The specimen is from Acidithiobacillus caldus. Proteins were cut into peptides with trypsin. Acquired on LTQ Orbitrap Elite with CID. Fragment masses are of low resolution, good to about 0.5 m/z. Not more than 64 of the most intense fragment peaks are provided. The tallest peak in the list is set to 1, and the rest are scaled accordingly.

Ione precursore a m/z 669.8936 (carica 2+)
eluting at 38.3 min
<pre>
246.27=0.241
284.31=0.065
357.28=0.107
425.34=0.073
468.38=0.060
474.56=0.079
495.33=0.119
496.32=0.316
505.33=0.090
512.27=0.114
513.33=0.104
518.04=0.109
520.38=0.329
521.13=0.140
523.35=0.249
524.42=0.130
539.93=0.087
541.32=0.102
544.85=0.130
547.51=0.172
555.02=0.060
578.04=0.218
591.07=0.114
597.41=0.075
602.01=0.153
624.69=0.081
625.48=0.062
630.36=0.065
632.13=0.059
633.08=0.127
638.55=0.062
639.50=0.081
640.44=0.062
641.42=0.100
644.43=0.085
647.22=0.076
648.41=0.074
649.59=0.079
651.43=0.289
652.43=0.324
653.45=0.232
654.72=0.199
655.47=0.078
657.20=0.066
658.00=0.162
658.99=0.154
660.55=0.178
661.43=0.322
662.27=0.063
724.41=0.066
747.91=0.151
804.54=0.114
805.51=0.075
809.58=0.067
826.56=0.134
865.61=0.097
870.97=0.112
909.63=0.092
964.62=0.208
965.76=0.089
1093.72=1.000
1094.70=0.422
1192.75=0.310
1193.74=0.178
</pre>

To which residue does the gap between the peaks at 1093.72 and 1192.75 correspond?
The peaks are 99.03 apart, matching valine (V) with residue mass 99.07.

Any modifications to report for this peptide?
Nope.

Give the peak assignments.
246.27  y2
826.56  y7
520.38  y9(2+)
578.04  y10(2+)
513.33  b5
865.61  b8
964.62  b9
1093.72  b10
547.51  b10(2+)
1192.75  b11
357.28  y3-H2O
809.58  y7-NH3
495.33  b5-H2O
496.32  b5-NH3
651.43  b6-H2O
641.42  a6
652.43  b6-NH3 or y6-H2O
965.76  b9 isotope
1094.70  b10 isotope
1193.74  b11 isotope

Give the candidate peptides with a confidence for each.
AIDNVRPVVEVK (almost certain)

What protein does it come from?
Small ribosomal subunit protein uS7 (rpsG, A0A1E7YQM9), residues 65 to 76.

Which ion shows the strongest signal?
The peak at m/z 1093.72 is assigned to b10, which represents the first 10 residues (AIDNVRPVVE), charge 1+.

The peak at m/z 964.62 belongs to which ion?
The ion observed at m/z 964.62 is b9. It represents the first 9 residues (AIDNVRPVV), charge 1+.